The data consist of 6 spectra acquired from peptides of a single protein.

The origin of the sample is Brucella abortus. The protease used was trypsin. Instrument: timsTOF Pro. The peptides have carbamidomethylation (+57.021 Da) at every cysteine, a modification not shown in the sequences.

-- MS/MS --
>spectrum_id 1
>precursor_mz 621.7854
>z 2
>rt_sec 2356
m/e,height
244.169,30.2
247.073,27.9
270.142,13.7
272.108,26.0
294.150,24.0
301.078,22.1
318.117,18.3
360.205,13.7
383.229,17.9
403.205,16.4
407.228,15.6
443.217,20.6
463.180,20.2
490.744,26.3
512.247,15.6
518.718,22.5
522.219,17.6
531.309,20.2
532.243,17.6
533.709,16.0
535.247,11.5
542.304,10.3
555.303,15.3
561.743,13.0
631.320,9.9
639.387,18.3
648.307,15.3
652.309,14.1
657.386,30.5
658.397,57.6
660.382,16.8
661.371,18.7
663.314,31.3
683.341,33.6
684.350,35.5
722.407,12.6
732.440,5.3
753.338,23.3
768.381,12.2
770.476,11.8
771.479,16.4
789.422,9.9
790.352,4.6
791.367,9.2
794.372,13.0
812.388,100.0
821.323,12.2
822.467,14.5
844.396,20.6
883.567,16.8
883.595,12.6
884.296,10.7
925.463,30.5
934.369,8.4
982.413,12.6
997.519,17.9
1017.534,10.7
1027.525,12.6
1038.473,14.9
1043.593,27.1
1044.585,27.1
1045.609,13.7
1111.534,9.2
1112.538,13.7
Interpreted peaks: 244.169 y2; 247.073 b2; 318.117 b3; 407.228 y3; 443.217 internal ALEE; 683.341 y5; 794.372 y6-H2O; 812.388 y6; 925.463 y7; 1111.534 y9
Assignment: MDALEEFYPK
Confidence: 90%
Other candidates: -

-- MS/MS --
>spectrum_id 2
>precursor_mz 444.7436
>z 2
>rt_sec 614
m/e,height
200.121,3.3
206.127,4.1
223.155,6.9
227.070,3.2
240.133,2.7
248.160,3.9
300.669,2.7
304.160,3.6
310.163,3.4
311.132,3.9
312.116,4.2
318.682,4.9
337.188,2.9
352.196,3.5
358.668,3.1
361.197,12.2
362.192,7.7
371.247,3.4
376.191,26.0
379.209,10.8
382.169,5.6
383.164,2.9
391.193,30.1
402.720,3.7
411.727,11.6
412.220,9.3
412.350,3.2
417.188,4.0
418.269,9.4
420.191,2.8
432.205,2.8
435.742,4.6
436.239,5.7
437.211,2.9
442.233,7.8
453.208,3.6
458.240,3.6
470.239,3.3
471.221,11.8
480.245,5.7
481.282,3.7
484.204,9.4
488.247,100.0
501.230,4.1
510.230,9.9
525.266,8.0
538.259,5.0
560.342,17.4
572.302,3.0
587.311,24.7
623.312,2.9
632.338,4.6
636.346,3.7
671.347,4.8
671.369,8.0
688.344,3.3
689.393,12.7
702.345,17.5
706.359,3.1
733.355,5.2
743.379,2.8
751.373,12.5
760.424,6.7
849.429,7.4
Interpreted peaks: 248.160 y2; 311.132 b3-H2O; 312.116 b3-NH3; 382.169 b4-H2O; 383.164 b4-NH3; 418.269 y4; 435.742 prec-H2O++; 453.208 b5-H2O; 471.221 b5; 510.230 b6-H2O; 560.342 y6; 623.312 b7-H2O; 671.369 y7-H2O; 689.393 y7; 760.424 y8
Assignment: QAEAAGLTK
Confidence: 99%
Other candidates: -

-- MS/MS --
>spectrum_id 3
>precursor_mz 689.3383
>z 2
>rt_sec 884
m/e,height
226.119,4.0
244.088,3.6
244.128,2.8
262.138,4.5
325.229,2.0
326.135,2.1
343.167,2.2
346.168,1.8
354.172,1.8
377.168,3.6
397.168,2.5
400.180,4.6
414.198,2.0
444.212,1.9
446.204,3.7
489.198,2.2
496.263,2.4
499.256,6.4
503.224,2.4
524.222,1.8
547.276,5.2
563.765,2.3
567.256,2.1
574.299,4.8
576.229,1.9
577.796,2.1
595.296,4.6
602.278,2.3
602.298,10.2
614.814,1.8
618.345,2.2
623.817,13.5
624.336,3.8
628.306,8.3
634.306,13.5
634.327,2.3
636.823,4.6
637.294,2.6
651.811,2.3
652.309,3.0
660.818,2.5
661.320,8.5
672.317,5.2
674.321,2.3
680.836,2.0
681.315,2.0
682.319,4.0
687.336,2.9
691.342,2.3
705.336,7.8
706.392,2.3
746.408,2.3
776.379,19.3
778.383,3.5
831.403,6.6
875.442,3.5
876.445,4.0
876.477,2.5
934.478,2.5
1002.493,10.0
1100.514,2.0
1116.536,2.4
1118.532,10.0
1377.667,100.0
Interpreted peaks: 244.128 y2-H2O; 262.138 y2; 377.168 y3; 414.198 internal DQVA; 503.224 b4; 547.276 y5; 574.299 a5; 602.298 b5; 614.814 y12-H2O++; 623.817 y12++; 634.306 y6; 680.836 prec-NH3++; 687.336 y7-H2O; 705.336 y7; 776.379 y8; 831.403 b8; 875.442 y9; 1100.514 y11-H2O; 1116.536 b11; 1118.532 y11; 1377.667 prec
Assignment: MKDQVAASGLDDK
Confidence: 99%
Other candidates: -

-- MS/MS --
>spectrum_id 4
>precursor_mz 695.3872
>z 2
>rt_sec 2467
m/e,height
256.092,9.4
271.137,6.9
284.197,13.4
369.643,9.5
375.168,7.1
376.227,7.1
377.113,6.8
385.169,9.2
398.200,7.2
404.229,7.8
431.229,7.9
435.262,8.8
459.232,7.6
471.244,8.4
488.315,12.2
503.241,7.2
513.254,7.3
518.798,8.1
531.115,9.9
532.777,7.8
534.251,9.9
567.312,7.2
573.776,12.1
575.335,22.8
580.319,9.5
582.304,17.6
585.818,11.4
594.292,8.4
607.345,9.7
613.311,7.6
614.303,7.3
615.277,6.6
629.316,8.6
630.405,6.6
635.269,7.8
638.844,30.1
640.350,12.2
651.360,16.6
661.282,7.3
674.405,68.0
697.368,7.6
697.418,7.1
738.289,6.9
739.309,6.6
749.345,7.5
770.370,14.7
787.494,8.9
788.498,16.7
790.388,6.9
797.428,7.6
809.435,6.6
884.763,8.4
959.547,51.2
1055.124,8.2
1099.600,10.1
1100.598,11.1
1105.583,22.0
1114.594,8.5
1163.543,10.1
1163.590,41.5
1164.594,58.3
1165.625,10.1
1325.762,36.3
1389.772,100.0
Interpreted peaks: 284.197 b3; 375.168 internal LGM[+15.9949]G; 377.113 internal GM[+15.9949]GD; 431.229 b4; 488.315 y4; 575.335 y5; 582.304 y11++; 638.844 y12++; 674.405 y6; 787.494 y7; 797.428 b8-H2O; 959.547 y9; 1099.600 y11-CH4SO; 1100.598 y11-CH4SO iso1; 1163.590 y11; 1164.594 y11 iso1; 1389.772 prec
Assignment: ILGM[+15.9949]GDIVSLVEK
Confidence: 99%
Other candidates: -

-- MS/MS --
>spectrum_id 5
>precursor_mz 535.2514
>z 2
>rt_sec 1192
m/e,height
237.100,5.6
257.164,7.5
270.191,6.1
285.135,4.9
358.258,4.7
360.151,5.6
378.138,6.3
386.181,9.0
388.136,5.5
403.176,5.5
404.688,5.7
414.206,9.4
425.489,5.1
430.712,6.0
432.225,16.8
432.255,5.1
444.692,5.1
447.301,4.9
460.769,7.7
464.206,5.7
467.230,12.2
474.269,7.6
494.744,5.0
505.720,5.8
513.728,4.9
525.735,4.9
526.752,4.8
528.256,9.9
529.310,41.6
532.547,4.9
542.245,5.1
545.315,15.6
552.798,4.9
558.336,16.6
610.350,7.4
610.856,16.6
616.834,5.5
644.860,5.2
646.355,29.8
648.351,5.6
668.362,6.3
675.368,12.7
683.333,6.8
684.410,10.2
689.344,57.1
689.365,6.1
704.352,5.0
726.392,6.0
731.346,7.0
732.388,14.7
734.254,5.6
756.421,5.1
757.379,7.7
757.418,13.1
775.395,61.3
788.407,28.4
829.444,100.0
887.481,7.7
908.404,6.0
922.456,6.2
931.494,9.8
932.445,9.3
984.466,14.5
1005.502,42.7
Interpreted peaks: 414.206 y3-H2O; 432.225 y3; 646.355 y5; 757.379 y6-H2O; 775.395 y6; 922.456 y7
Assignment: M[+15.9949]FETLQER
Confidence: 98%
Other candidates: -

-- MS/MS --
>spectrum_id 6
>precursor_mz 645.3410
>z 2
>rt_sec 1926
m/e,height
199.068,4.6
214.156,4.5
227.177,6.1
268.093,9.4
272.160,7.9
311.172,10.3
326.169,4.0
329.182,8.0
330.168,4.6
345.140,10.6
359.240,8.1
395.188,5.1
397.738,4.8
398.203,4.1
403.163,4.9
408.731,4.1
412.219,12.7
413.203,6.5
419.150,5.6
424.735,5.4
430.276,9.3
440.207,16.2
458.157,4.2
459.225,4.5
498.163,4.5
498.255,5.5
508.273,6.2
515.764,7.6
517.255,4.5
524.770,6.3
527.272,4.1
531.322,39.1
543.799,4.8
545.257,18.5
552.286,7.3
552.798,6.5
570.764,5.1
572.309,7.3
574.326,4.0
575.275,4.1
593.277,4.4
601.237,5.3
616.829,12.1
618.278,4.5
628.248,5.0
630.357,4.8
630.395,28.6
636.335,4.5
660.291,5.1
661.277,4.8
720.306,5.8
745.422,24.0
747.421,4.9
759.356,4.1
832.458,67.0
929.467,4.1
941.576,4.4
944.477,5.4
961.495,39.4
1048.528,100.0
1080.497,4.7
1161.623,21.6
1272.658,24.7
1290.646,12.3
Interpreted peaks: 214.156 a3; 272.160 internal ALS; 311.172 b4-H2O; 329.182 b4; 330.168 internal LSE; 359.240 y3; 430.276 y4; 440.207 b5-H2O; 515.764 y10-H2O++; 524.770 y10++; 531.322 y5; 545.257 b6; 572.309 y11-H2O++; 616.829 y12++; 630.395 y6; 636.335 prec-H2O++; 660.291 b7; 745.422 y7; 759.356 b8; 832.458 y8; 944.477 y9-NH3; 961.495 y9; 1048.528 y10; 1161.623 y11
Assignment: GALSESDVTAALR
Confidence: 99%
Other candidates: -

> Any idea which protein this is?
Signal recognition particle protein (ffh, Q57B63).

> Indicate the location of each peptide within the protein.
MFETLQER (1-8), GALSESDVTAALR (20-32), MDALEEFYPK (279-288), ILGMGDIVSLVEK (294-306), MKDQVAASGLDDK (359-371), QAEAAGLTK (478-486).

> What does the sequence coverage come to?
13% of the protein: 66 of 523 residues.